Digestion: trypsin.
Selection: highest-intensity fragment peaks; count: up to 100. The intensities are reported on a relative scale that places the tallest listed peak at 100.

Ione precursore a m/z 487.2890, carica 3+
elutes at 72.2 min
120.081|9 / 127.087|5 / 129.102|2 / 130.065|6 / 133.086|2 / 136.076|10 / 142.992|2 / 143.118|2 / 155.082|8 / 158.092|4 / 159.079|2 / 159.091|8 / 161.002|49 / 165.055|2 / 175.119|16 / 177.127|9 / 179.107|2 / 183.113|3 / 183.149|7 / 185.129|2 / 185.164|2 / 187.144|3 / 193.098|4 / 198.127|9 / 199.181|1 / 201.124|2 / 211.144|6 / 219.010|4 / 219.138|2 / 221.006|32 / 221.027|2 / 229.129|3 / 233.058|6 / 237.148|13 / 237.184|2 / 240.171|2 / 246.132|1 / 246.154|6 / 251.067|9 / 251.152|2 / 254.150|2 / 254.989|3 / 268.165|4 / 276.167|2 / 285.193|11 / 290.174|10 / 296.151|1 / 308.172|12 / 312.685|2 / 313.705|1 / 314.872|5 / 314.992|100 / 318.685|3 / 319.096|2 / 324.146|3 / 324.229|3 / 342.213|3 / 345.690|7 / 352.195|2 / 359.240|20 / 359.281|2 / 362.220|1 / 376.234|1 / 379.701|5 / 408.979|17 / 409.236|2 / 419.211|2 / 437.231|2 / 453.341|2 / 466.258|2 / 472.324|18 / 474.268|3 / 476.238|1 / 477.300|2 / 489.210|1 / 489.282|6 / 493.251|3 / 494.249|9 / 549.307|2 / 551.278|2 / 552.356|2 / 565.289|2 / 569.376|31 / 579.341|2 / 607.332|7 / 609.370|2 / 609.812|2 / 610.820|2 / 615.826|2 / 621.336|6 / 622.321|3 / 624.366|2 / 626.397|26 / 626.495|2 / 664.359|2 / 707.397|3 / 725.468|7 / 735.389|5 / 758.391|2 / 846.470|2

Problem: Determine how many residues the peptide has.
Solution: The peptide has 13 residues.

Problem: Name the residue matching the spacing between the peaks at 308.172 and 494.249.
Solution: Taking the difference yields 186.077, in agreement with tryptophan (W), residue mass 186.079.

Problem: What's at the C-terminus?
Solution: R = arginine.

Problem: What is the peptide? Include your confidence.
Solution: GLHWLQVGPLLAR
Chance of being right: 99%

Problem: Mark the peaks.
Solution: a2 at 143.118, y1-NH3 at 158.092, imm W at 159.091, y1 at 175.119, y2-NH3 at 229.129, y2 at 246.154, internal-VGP at 254.150, internal-GPL at 268.165, y5++ at 285.193, b3 at 308.172, y6++ at 313.705, internal-PLL at 324.229, y3-NH3 at 342.213, y3 at 359.240, internal-LHW at 437.231, a4 at 466.258, y4 at 472.324, b4-H2O at 476.238, b4 at 494.249, y5-NH3 at 552.356, internal-HWLQ at 565.289, y5 at 569.376, a5 at 579.341, b5 at 607.332, y6-NH3 at 609.370, y6 at 626.397, a6 at 707.397, y7 at 725.468, b6 at 735.389

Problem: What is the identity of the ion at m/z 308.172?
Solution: m/z 308.172 is labelled b3, which refers to the first 3 residues (GLH), charge 1+.

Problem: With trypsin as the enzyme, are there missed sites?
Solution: There are none.

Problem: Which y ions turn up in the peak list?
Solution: y1, y2, y3, y4, y5, y6 and y7.

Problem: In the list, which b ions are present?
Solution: b3, b4, b5 and b6.